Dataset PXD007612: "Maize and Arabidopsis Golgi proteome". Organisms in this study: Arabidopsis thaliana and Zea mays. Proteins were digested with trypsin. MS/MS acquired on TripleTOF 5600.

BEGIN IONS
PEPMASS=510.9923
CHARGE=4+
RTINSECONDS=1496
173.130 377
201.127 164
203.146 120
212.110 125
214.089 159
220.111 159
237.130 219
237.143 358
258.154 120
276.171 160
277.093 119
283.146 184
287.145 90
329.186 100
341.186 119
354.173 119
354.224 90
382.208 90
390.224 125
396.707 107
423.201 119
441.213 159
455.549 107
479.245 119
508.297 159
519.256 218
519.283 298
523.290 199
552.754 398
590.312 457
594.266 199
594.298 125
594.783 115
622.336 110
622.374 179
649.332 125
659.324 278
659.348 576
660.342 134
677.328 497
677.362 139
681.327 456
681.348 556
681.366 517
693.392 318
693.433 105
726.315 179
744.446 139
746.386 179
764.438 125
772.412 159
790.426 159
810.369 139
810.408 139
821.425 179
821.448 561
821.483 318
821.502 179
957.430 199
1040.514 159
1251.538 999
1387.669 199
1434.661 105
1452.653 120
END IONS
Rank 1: VHPNAASIM(+15.99)FM(+15.99)EPGHSQR
P(correct): 0.99
Next best: none in contention
Modifications: oxidation on M9 and oxidation on M11
Calculated mass: 2039.9306 Da
Precursor mass error: +4.7 ppm
Bond coverage: 10 of 17
Observed mass: 2039.940 Da
Stretches of unproven order: V1-H2, P3-A5, P13-H15, S16-R18
Interpreted peaks: b2 237.130 | int. PNA 283.146 | b6-NH3^2 287.145 | y6^2 341.186 | y3 390.224 | y7-H2O^2 396.707 | int. PNAAS 441.213 | y11^3 455.549 | b5 519.256 | y9^2 552.754 | b6 590.312 | b7-H2O 659.324 | b7-NH3 660.342 | b7 677.328 | y6 681.348 | y12^2 726.315 | b8-H2O 772.412 | b8 790.426 | y7 810.369 | y8 957.430 | y9-CH4SO 1040.514 | y10 1251.538 | y12-CH4SO 1387.669 | y12-NH3 1434.661